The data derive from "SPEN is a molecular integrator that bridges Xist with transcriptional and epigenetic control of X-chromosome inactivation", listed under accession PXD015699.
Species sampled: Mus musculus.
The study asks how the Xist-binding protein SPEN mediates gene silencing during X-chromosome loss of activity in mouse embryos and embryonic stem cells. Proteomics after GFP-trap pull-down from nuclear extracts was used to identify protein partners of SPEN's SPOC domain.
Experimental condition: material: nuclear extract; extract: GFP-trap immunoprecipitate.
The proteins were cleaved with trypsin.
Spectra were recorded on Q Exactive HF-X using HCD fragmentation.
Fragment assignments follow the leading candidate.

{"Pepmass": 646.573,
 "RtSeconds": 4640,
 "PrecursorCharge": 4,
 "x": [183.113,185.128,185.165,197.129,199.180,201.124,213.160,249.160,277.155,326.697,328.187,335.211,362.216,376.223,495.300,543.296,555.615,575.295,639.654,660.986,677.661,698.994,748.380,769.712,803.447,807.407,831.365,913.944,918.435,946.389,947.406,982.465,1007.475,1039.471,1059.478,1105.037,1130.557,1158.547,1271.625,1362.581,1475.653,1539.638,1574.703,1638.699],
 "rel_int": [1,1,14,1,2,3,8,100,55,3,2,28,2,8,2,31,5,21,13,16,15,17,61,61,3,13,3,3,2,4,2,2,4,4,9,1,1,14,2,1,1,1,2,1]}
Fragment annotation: {"y5 2+": 335.21, "y9 2+": 575.30, "y13 3+": 555.62, "y17 3+": 698.99, "y19 3+ +VL": 769.71, "y20 3+ +L": 807.41, "b2 +YL": 277.16, "b3 +V": 376.22, "y5-NH3 2+": 326.70, "y9-CH4SO 2+": 543.30, "y17-NH3 2+": 1039.47, "a2": 249.16, "LV-CO internal": 185.17, "LV internal": 213.16, "VLD internal": 328.19, "PQIR internal": 495.30}
Plausible peptides:
1) YLVLDEADRMLDM[Oxidation]GFEPQIRR (confidence 0.90)
Modifications: oxidation on M13
Explained intensity: 68%
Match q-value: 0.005
Observed mass: 2582.263 Da
Order not fixed by the main ion series: D5-D8, R9-D12, M13-E16, P17-R21